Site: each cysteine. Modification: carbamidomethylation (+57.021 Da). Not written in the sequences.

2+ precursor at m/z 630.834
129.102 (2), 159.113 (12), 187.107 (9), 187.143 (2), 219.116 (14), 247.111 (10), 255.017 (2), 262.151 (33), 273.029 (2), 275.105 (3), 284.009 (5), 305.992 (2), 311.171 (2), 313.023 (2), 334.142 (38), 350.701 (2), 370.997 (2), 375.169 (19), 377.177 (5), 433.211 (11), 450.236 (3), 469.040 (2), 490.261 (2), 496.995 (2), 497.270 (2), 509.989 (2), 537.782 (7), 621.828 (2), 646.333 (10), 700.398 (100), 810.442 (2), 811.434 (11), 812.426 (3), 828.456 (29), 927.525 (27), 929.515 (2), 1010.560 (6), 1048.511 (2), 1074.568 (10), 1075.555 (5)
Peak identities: 262.151 = y_2, 377.177 = y_3, 490.261 = y_4, 700.398 = y_6, 350.701 = y_6++, 828.456 = y_7, 927.525 = y_8, 1074.568 = y_9, 537.782 = y_9++, 187.107 = b_2, 334.142 = b_3, 433.211 = b_4, 810.442 = y_7-H2O, 811.434 = y_7-NH3, 1010.560 = y_9-CH4SO, 497.270 = b_5-CH4SO, 159.113 = a_2, 621.828 = precursor-H2O++, 219.116 = int. VM[Oxidation]-CO, 247.111 = int. VM[Oxidation], 375.169 = int. M[Oxidation]VQ
Rank 1: SVM[Oxidation]VQPLLDSR (almost certain, 99%)
Modified residues: oxidation on M3 | Chemical formula: C53H93N15O18S | Theoretical neutral mass: 1259.6544 Da | Bonds covered: 7 of 10 | From protein: Protein sprouty homolog 4 (SPRY4, Q9C004) | Location: 15-25 | Observed mass: 1259.653 Da | Order not fixed by the main ion series: S1-V2, P6-L7, S10-R11

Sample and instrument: Origin (species): Homo sapiens. Frag. method: HCD.